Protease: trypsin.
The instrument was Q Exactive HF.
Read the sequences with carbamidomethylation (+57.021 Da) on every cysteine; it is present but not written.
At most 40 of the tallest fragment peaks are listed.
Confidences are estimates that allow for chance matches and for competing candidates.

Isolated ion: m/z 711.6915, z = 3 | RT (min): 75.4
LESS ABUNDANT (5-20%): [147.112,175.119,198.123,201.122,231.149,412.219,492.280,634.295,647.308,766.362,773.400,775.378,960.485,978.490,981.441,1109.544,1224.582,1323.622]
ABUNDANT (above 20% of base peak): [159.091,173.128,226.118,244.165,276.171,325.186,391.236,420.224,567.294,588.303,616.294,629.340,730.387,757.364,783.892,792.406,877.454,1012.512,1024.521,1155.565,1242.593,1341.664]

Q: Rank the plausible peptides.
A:
1. FKSGFPQVSMFFTHTFPK | 0.99

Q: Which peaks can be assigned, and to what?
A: y1 = 147.112 | y2 = 244.165 | y3 = 391.236 | y4 = 492.280 | y5 = 629.340 | y6 = 730.387 | y7 = 877.454 | y8 = 1024.521 | y9 = 1155.565 | y10 = 1242.593 | y11 = 1341.664 | y13²⁺ = 783.892 | b2 = 276.171 | b4 = 420.224 | b5 = 567.294 | b7 = 792.406 | b10 = 1109.544 | y10-H2O = 1224.582 | b7-NH3 = 775.378 | b9-H2O = 960.485 | internal PQ-CO = 198.123 | internal PQ = 226.118 | internal PQV = 325.186 | internal PQVS = 412.219